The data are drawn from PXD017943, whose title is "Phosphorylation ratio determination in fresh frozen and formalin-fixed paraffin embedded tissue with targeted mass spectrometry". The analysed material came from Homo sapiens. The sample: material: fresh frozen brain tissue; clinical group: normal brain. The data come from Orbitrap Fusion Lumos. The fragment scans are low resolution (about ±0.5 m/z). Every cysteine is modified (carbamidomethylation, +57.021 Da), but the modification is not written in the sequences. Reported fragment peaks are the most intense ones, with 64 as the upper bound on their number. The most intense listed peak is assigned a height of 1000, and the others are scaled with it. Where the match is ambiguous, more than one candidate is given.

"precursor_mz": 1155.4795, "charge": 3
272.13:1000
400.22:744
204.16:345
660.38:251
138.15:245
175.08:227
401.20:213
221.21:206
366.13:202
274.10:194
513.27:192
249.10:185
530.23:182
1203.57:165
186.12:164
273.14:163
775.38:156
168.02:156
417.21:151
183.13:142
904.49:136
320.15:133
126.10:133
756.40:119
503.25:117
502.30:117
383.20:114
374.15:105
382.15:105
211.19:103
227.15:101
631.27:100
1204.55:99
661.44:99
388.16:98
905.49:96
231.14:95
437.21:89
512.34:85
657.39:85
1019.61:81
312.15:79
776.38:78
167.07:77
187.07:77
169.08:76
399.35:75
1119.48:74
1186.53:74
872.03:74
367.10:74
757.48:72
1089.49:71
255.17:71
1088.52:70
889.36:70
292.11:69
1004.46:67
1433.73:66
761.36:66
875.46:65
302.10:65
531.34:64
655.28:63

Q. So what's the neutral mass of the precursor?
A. Neutral mass = 3 × (m/z − 1.00728) = 3463.417 Da.

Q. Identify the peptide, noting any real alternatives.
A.
* TFAPLPEFEQEEDDGEVTEDS(ph)DEDFIQPR 90%
* TFAPLPEFEQEEDDGEVT(ph)EDSDEDFIQPR 10%
Localization is not certain.

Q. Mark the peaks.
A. 175.08 -> y1 | 272.13 -> y2 | 400.22 -> y3 | 513.27 -> y4 | 660.38 -> y5 | 775.38 -> y6 | 388.16 -> y6(2+) | 904.49 -> y7 | 1186.53 -> y9 | 249.10 -> b2 | 320.15 -> b3 | 417.21 -> b4 | 530.23 -> b5 | 756.40 -> b7 | 255.17 -> y2-17 | 382.15 -> y3-18 | 383.20 -> y3-17 | 1203.57 -> y10-98 | 1433.73 -> y12-98 | 231.14 -> b2-18 | 302.10 -> b3-18 | 512.34 -> b5-18 | 292.11 -> a3 | 502.30 -> a5 | 875.46 -> a8 | 1004.46 -> a9 | 401.20 -> y3 iso1 | 531.34 -> b5 iso1 | 661.44 -> y5 iso1 | 776.38 -> y6 iso1 | 905.49 -> y7 iso1 | 1204.55 -> y10-98 iso1

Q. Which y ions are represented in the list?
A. y1, y2, y3, y4, y5, y6, y7 and y9.